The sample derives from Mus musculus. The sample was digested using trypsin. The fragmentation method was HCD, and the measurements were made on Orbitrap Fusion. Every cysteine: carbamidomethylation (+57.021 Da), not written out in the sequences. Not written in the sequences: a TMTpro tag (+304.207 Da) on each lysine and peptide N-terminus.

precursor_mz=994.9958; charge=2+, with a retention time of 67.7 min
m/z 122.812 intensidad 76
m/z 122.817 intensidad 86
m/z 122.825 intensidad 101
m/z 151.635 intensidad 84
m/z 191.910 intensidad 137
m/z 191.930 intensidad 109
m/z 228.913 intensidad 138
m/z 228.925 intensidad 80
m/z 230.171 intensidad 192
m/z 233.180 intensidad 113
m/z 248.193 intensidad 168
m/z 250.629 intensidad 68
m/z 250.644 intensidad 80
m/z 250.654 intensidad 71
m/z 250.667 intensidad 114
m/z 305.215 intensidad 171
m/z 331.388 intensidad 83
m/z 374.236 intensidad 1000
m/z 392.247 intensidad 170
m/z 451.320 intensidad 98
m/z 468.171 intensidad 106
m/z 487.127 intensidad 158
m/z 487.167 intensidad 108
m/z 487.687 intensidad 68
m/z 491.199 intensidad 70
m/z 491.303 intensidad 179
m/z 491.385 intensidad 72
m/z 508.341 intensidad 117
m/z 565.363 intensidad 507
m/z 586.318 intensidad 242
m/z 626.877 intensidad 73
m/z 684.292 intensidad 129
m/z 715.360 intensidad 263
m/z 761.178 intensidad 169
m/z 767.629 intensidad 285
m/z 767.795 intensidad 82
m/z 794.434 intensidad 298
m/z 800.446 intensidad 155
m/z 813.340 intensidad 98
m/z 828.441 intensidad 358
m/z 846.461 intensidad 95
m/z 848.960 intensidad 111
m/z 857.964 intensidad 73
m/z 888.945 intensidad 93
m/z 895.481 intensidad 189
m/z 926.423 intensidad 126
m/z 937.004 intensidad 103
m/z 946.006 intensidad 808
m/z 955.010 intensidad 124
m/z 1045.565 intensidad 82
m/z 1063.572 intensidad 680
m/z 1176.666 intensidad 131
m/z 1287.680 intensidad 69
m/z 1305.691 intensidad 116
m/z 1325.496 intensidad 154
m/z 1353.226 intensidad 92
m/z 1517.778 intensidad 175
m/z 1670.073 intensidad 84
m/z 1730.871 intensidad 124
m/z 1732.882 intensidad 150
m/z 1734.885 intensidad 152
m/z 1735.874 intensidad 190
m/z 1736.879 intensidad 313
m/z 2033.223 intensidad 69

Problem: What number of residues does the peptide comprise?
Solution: 14 amino acid residues.

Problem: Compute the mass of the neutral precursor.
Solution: 1987.977 Da. Working: subtract the proton mass 1.00728 from the m/z, then multiply by 2.

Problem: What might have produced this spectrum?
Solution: S[Phospho]PDELPATGGDGGK
Estimated probability: 99%

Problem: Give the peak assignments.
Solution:
intact tag 305.215
y(1) 451.320
y(2) 508.341
y(3) 565.363
b(3)-H3PO4 586.318
b(3) 684.292
b(4)-H3PO4 715.360
y(6) 794.434
b(4) 813.340
b(5)-H3PO4 828.441
y(7) 895.481
b(5) 926.423
precursor-H3PO4(2+) 946.006
y(9)-H2O 1045.565
y(9) 1063.572
y(10) 1176.666
y(11)-H2O 1287.680
y(11) 1305.691
y(13) 1517.778